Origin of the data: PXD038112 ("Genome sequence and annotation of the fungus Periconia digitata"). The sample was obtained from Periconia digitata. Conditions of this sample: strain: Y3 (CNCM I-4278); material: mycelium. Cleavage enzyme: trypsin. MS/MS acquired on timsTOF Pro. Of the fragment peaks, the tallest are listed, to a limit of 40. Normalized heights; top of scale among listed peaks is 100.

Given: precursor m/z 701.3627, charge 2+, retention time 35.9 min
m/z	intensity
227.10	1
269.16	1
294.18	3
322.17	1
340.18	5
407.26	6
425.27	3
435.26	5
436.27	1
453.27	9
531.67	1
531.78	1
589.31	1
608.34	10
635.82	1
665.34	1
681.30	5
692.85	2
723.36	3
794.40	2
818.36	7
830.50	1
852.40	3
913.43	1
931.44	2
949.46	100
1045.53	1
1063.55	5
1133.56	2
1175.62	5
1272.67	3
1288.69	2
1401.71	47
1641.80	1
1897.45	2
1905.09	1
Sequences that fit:
- EPLLPEDPIEHI - 99%
Modified residues: none
Precursor error: -5.6 ppm
Matched intensity: 85%
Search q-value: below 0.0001
Source protein: Integral membrane protein (PDIGIT_LOCUS6130, A0A9W4XIE3)
Protein positions: 412-423
Species: Periconia digitata
Observed mass: 1400.711 Da
Peak assignments:
* 949.46 = y8
* 1401.71 = prec
* 608.34 = y5
* 453.27 = b4
* 1175.62 = y10
* 340.18 = b3
* 681.30 = internal-PEDPIE
* 435.26 = b4-H2O
* 425.27 = a4
* 852.40 = y7
* 723.36 = y6
* 1272.67 = y11
* 794.40 = b7
* 931.44 = y8-H2O
* 692.85 = prec-NH3++
* 1133.56 = b10
* 531.78 = y9++
* 635.82 = b11++
* 227.10 = b2
* 269.16 = y2
* 665.34 = internal-PLLPED